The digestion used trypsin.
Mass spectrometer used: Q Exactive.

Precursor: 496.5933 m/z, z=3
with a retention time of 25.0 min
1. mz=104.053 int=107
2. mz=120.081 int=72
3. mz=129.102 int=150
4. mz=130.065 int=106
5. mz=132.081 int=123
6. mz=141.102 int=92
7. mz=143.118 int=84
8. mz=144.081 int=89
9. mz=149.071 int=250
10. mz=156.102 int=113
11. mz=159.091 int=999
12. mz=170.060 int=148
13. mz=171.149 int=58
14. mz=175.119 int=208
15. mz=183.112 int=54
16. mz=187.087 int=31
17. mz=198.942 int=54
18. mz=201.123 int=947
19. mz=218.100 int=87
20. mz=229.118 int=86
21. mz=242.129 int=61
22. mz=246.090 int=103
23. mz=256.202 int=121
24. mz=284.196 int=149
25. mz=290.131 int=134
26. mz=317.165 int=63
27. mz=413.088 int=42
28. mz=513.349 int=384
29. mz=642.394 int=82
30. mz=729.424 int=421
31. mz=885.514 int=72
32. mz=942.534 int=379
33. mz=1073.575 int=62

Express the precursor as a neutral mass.
1486.758 Da, from (m/z − 1.00728) × 3.

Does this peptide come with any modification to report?
No modification to report.

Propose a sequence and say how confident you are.
DIWMGGVSEPLKR [0.99]

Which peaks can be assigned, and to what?
104.053  Imm-M
159.091  Imm-W
175.119  y1
201.123  a2
229.118  b2
246.090  internal MGG
513.349  y4
642.394  y5
729.424  y6
885.514  y8
942.534  y9
1073.575  y10

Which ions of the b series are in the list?
b2.

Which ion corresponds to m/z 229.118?
You are looking at b2 at m/z 229.118, which corresponds to the first 2 residues (DI), charge 1+.

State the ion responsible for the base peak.
m/z 159.091 corresponds to Imm-W, i.e. the immonium ion of tryptophan.